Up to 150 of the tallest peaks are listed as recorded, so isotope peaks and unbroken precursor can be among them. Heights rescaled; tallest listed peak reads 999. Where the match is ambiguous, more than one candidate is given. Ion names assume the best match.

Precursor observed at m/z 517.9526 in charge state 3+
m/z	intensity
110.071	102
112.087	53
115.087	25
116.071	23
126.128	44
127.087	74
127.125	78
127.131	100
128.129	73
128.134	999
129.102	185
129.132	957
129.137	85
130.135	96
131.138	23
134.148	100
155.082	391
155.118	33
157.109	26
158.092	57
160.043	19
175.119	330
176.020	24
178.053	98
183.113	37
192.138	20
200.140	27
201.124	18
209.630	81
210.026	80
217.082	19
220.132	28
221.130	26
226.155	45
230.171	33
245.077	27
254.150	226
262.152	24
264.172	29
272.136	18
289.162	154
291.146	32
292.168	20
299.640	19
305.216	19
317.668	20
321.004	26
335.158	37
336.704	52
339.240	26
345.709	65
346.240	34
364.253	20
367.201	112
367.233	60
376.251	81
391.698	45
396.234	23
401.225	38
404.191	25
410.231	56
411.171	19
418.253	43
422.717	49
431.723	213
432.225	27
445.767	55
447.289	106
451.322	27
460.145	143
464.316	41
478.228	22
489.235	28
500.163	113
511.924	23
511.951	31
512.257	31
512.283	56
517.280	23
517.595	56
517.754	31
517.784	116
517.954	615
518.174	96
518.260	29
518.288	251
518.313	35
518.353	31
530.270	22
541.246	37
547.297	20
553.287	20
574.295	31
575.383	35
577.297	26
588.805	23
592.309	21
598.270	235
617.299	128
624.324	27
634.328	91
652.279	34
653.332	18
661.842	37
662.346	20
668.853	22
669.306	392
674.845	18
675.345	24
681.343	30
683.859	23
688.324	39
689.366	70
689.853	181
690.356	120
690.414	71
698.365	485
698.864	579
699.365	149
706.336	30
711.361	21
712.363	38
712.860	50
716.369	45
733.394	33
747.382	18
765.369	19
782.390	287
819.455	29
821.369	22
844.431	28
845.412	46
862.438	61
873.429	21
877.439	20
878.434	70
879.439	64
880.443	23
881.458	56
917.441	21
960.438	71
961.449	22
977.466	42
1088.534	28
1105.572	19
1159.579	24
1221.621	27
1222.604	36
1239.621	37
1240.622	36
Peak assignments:
mz,ion
175.119,y1 +R
418.253,y3 +SR
209.630,y3++
547.297,y4 +E
634.328,y5 +S
317.668,y5++
733.394,y6 +V
367.201,y6++
862.438,y7 +E
431.723,y7++
977.466,y8 +D
489.235,y8++
575.383,b3 +AAK[TMTpro]
690.414,b4 +D
345.709,b4++
819.455,b5 +E
410.231,b5++
1221.621,b9
689.366,b10++ +R
157.109,y1-H2O
158.092,y1-NH3
401.225,y3-NH3
530.270,y4-NH3
617.299,y5-NH3
716.369,y6-NH3
844.431,y7-H2O
845.412,y7-NH3
422.717,y7-H2O++
960.438,y8-NH3
336.704,b4-H2O++
115.087,a2
511.951,prec-H2O+++
517.954,prec+++
112.087,immonium R-NH3
305.216,intact tag
126.128,reporter
127.125,reporter
127.131,reporter
128.129,reporter
128.134,reporter
129.132,reporter
129.137,reporter
130.135,reporter
131.138,reporter
134.148,reporter
432.225,y7++ 13C
512.283,prec-H2O+++ 13C
518.288,prec+++ 13C
961.449,y8-NH3 13C
Call: AAK[TMTpro]DEVSESRR (0.99)
Theoretical neutral mass: 1550.8337 Da; Precursor mass error: +1.4 ppm; Cleavages seen: 8 of 10; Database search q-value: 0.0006; Protein: Neurofilament light polypeptide (Nefl, P08551); Protein positions: 301-311; Taxon: Mus musculus; Order not shown by the fragments: A1-K3

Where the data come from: The study's record names Acyrthosiphon pisum and Mus musculus. Sample details: material: tissue membrane protein fraction (pooled TMT mix of six tissues); tmt channels: kidney, heart, brain, liver, brown adipose tissue, white adipose tissue (2 replicates each), tissue mixture; extract: SDC-ACE enriched de-palmitoylated peptides; method: TMTpro labelling, high pH RP fractionation, Orbitrap Exploris 480, HCD; fraction: high pH fraction 04. The proteins had been digested by trypsin. Method used for fragmentation: HCD.